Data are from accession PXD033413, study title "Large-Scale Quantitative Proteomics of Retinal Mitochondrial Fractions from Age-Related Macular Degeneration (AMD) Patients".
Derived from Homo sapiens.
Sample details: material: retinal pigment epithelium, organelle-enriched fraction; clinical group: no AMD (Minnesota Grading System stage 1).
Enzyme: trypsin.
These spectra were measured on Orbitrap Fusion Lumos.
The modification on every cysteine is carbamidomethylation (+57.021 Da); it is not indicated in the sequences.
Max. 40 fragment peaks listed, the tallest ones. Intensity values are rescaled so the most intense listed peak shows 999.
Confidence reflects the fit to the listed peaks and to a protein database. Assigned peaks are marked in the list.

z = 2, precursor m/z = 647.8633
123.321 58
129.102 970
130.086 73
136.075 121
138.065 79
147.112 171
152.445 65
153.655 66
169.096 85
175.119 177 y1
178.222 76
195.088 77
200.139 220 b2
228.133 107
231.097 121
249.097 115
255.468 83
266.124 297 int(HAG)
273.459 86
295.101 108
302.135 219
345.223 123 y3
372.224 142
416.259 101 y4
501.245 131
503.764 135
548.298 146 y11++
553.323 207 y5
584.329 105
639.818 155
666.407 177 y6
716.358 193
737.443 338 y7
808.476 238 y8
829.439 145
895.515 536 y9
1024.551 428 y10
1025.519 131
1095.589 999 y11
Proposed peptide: AKAESAALHAGLR, 99%
Modifications: none; Calculated monoisotopic mass: 1293.7153 Da; Matched intensity: 51%; Protein's organism: Homo sapiens